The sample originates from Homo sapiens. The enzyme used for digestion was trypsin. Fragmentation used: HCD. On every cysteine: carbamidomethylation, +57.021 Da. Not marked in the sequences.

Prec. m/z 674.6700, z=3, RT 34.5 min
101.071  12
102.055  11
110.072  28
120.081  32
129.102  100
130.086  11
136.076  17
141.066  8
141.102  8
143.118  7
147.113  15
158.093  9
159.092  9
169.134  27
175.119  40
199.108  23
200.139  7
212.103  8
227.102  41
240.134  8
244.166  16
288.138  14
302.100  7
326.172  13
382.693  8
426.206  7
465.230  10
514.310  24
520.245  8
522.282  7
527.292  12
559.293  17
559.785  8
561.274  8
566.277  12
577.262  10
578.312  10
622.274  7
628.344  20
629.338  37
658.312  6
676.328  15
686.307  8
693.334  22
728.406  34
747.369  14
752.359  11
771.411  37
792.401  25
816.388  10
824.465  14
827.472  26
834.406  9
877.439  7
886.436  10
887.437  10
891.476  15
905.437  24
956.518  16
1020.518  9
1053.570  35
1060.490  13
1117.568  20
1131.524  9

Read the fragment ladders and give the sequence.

The 3+ precursor ion, m/z 674.6700, has neutral mass 2020.988 Da.

y ions: C-terminus first, starting mass water plus a proton (19.018):
y1 175.119: +156.101 = R
y(n) 578.312: +403.193 = an unresolved gap
y(n) 693.334: +115.022 = D
y(n) 792.401: +99.067 = V
y(n) 891.476: +99.075 = V
y(n) 1020.518: +129.042 = E
y(n) 1117.568: +97.050 = P
Delta mass, final y ion to intact peptide (MH+): 904.43 = an unresolved gap

b series, N-terminal end first, starting from the mass of a proton (1.007):
b(n) 520.245: +519.238 = an unresolved gap
b(n) 577.262: +57.017 = G
b(n) 676.328: +99.066 = V
b(n) 747.369: +71.041 = A
b(n) 834.406: +87.037 = S
b(n) 905.437: +71.031 = A
b(n) 1131.524: +226.087 = a mass that would fit E + P

These steps get as far as [519.238 Da]GVASAPEVVD[403.193 Da]R, leaving the gaps open.

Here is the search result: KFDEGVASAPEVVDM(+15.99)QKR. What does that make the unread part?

519.238: KFDE, 519.233 by calculation
403.193: M(+15.99)QK, 403.189 by calculation
Its calculated mass is 2020.989 Da, and the precursor gives 2020.988.

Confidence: confident
Peak assignments:
- 101.071: imm. Q
- 102.055: imm. E
- 120.081: imm. F
- 158.093: y1-NH3
- 175.119: y1
- 302.100: internal DEG
- 326.172: internal PEV
- 514.310: y4-CH4SO
- 520.245: b4
- 527.292: y9-CH4SO++
- 559.293: y9++
- 561.274: y4-NH3
- 566.277: b11++
- 577.262: b5
- 578.312: y4
- 629.338: y5-CH4SO
- 658.312: b6-H2O
- 676.328: b6
- 693.334: y5
- 728.406: y6-CH4SO
- 747.369: b7
- 792.401: y6
- 816.388: b8-H2O
- 827.472: y7-CH4SO
- 834.406: b8
- 877.439: a9
- 887.437: b9-H2O
- 891.476: y7
- 905.437: b9
- 956.518: y8-CH4SO
- 1020.518: y8
- 1053.570: y9-CH4SO
- 1117.568: y9
- 1131.524: b11